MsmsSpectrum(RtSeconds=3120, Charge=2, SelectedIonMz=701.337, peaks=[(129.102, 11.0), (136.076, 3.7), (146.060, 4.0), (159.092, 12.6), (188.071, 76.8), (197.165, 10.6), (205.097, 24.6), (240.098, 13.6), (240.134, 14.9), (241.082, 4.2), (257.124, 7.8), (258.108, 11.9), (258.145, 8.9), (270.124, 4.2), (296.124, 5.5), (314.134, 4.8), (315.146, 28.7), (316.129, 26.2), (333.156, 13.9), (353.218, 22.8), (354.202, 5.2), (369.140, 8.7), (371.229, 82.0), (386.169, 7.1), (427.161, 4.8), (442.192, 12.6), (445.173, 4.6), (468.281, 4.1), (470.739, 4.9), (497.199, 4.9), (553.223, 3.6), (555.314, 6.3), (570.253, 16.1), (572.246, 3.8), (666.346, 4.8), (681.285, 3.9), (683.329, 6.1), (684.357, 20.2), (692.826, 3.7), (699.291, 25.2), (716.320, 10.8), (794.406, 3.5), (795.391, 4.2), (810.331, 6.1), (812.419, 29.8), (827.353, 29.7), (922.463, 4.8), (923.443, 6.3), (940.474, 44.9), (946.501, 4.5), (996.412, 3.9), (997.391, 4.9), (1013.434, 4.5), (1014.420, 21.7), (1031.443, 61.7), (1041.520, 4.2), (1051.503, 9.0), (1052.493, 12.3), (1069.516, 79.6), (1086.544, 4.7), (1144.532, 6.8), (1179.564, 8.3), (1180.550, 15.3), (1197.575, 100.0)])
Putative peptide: KELPSEQQEQW (0.99)
PTMs: none | Theoretical neutral mass: 1400.6572 Da | Intensity explained: 79% | Bond coverage: 9 of 10 | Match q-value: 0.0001 | Source protein: Serine/threonine-protein phosphatase 6 regulatory subunit 1 (PPP6R1, Q9UPN7)
Peak annotations: 159.092 is imm W, 205.097 is y1, 240.098 is internal EQ-18, 240.134 is b2-18, 257.124 is internal QQ, 258.108 is internal EQ, 258.145 is b2, 296.124 is internal PSE-18, 314.134 is internal PSE, 315.146 is y2-18, 316.129 is y2-17, 333.156 is y2, 353.218 is b3-18, 354.202 is b3-17, 371.229 is b3, 386.169 is internal EQQ, 442.192 is internal PSEQ, 445.173 is y3-17, 468.281 is b4, 470.739 is b8^2, 555.314 is b5, 570.253 is internal PSEQQ, 572.246 is y4-18, 666.346 is b6-18, 684.357 is b6, 692.826 is precursor-17^2, 699.291 is internal PSEQQE, 794.406 is b7-18, 795.391 is b7-17, 812.419 is b7, 922.463 is b8-18, 923.443 is b8-17, 940.474 is b8, 1013.434 is y8-18, 1014.420 is y8-17, 1031.443 is y8, 1041.520 is a9, 1051.503 is b9-18, 1052.493 is b9-17, 1069.516 is b9, 1144.532 is y9, 1179.564 is b10-18, 1180.550 is b10-17, 1197.575 is b10

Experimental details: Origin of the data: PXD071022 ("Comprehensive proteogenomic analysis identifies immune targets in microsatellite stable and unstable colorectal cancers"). Sample: Homo sapiens. The sample: material: primary tumor tissue (sigmoid colon); clinical group: colon adenocarcinoma; extract: HLA class I peptides (W6/32 immunoprecipitation). Note that the peptides were measured with no protease digestion. Run on Orbitrap Ascend.